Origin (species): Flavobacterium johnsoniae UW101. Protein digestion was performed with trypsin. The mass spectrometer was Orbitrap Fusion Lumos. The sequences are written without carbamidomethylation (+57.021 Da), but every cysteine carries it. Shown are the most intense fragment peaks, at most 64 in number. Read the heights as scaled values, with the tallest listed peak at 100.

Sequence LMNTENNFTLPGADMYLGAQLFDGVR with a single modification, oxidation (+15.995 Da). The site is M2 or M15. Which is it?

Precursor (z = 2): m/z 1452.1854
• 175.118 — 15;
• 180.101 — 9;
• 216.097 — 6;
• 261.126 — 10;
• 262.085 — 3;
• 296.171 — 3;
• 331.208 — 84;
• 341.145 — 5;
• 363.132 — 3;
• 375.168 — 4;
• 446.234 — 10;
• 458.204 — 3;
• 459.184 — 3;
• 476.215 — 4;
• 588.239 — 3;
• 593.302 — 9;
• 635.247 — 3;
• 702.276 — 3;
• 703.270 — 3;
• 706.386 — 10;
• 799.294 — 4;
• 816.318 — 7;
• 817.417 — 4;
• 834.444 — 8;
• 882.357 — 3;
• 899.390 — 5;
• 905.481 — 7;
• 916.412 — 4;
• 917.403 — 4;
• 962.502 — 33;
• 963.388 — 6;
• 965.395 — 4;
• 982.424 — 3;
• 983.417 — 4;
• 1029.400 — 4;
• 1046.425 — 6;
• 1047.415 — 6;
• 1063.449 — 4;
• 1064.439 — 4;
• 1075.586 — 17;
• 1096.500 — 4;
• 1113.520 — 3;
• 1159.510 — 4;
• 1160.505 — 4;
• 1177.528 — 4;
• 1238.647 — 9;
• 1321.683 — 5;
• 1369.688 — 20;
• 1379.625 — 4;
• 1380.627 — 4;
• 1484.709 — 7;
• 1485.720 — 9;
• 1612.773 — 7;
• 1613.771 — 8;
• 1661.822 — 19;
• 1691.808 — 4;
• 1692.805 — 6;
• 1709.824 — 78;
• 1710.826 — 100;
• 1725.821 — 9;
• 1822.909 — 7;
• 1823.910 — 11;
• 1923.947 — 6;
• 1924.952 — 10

The modified site is M2, giving LM[Oxidation]NTENNFTLPGADMYLGAQLFDGVR. Judged by b2 at 261.126, y12 at 1369.688 and y16 at 1709.824, the fit is to M2 and not to M15.

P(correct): 99%
Assignments:
175.118 → y1
216.097 → internal-NT
261.126 → b2
262.085 → internal-M[Oxidation]N
331.208 → y3
341.145 → internal-PGAD
363.132 → internal-M[Oxidation]NT
375.168 → b3
446.234 → y4
458.204 → b4-18
459.184 → internal-NTEN
476.215 → b4
593.302 → y5
635.247 → internal-PGADMY
702.276 → b6-17
706.386 → y6
816.318 → b7-17
817.417 → y7-17
834.444 → y7
905.481 → y8
916.412 → b8-64
962.502 → y9
963.388 → b8-17
1063.449 → b9-18
1064.439 → b9-17
1075.586 → y10
1238.647 → y11
1369.688 → y12
1484.709 → y13
1485.720 → y13 M+1
1612.773 → y15
1613.771 → y15 M+1
1691.808 → y16-18
1692.805 → y16-17
1709.824 → y16
1710.826 → y16 M+1
1822.909 → y17
1823.910 → y17 M+1
1923.947 → y18
1924.952 → y18 M+1